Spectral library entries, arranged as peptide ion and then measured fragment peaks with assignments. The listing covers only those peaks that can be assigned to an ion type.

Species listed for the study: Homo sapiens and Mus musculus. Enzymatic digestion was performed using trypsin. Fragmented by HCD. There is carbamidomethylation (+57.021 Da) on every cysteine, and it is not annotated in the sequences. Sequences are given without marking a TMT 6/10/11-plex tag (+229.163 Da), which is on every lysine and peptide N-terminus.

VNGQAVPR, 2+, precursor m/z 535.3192
158.091: 11 <y1-17>
175.118: 55 <y1>
230.169: 100 <cleaved tag>
255.145: 51 <y2-17>
272.171: 28 <y2>
301.244: 17 <a1>
329.238: 18 <b1>
500.304: 7 <b3>
526.807: 14 <precursor-17^2+>
627.359: 8 <y6>
628.360: 35 <b4>
671.402: 9 <a5>
699.397: 65 <b5>
741.399: 28 <y7>
770.468: 7 <a6>
798.462: 31 <b6>
Estimated confidence: firm, 99%

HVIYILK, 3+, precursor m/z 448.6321
110.071: 11 <imm H>
136.075: 45 <imm Y>
184.118: 3 <b1^2+>
230.169: 56 <cleaved tag>
233.651: 4 <b2^2+>
249.159: 14 <int. IY-28>
277.156: 4 <int. IY>
290.193: 8 <b3^2+>
339.232: 9 <a1>
367.229: 78 <b1>
376.275: 76 <y1>
438.303: 8 <a2>
466.297: 100 <b2>
489.359: 85 <y2>
551.389: 5 <a3>
579.381: 53 <b3>
602.444: 21 <y3>
714.451: 5 <a4>
742.445: 24 <b4>
765.506: 12 <y4>
855.534: 4 <b5>
Estimated confidence: firm, 99%

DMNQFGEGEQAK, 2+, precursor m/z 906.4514
230.169: 100 <cleaved tag>
345.197: 63 <b1>
376.275: 45 <y1>
447.312: 23 <y2>
448.241: 13 <a2>
476.238: 20 <b2>
562.285: 12 <a3>
575.369: 22 <y3>
590.275: 26 <b3>
690.341: 24 <a4>
718.337: 39 <b4>
761.433: 30 <y5>
837.411: 9 <a5>
865.413: 15 <b5>
897.926: 12 <precursor-17^2+>
922.424: 16 <b6>
947.497: 37 <y7>
1023.470: 8 <a7>
1051.470: 22 <b7>
1094.557: 17 <y8>
1108.492: 12 <b8>
1237.529: 18 <b9>
1365.583: 18 <b10>
Estimated confidence: firm, 99%